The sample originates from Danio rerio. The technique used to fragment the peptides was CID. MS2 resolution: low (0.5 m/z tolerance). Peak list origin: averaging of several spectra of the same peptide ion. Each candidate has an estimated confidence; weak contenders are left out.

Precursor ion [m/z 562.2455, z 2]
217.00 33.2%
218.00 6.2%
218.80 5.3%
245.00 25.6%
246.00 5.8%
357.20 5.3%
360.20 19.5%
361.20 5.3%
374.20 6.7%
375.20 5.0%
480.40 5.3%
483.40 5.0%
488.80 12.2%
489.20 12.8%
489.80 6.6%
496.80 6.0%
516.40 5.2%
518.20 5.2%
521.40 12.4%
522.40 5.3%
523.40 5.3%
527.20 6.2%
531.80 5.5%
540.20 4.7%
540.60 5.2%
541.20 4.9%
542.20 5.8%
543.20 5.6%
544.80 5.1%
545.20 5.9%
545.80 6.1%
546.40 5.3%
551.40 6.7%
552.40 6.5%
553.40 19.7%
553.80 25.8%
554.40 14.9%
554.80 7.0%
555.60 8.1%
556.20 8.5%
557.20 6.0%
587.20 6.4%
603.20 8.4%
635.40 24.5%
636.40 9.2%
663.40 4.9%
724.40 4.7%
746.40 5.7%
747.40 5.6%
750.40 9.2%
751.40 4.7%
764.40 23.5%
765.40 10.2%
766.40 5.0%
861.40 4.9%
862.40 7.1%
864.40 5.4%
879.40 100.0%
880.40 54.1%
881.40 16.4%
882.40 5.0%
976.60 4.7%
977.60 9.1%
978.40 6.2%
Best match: [Acetyl]-MAEFNENAR 99%
PTMs: acetylation on the N-terminus
Formula: C46H70N14O17S
Calculated monoisotopic mass: 1122.4764 Da
Bond coverage: 5 of 8
Assigned peaks:
217.00 33.2% a(2)
218.00 6.2% none
218.80 5.3% none
245.00 25.6% b(2)
246.00 5.8% none
357.20 5.3% none
360.20 19.5% y(3)
361.20 5.3% y(3)+i
374.20 6.7% b(3)
375.20 5.0% none
480.40 5.3% none
483.40 5.0% none
488.80 12.2% none
489.20 12.8% y(4)
489.80 6.6% none
496.80 6.0% none
516.40 5.2% none
518.20 5.2% none
521.40 12.4% b(4)
522.40 5.3% b(4)+i
523.40 5.3% none
527.20 6.2% none
531.80 5.5% none
540.20 4.7% none
540.60 5.2% none
541.20 4.9% none
542.20 5.8% none
543.20 5.6% none
544.80 5.1% none
545.20 5.9% none
545.80 6.1% none
546.40 5.3% none
551.40 6.7% none
552.40 6.5% none
553.40 19.7% prec-H2O²⁺
553.80 25.8% none
554.40 14.9% none
554.80 7.0% none
555.60 8.1% none
556.20 8.5% none
557.20 6.0% none
587.20 6.4% none
603.20 8.4% y(5)
635.40 24.5% b(5)
636.40 9.2% b(5)+i
663.40 4.9% none
724.40 4.7% none
746.40 5.7% b(6)-H2O
747.40 5.6% none
750.40 9.2% y(6)
751.40 4.7% y(6)+i
764.40 23.5% b(6)
765.40 10.2% b(6)+i
766.40 5.0% none
861.40 4.9% none
862.40 7.1% y(7)-NH3
864.40 5.4% none
879.40 100.0% y(7)
880.40 54.1% y(7)+i
881.40 16.4% none
882.40 5.0% none
976.60 4.7% none
977.60 9.1% none
978.40 6.2% none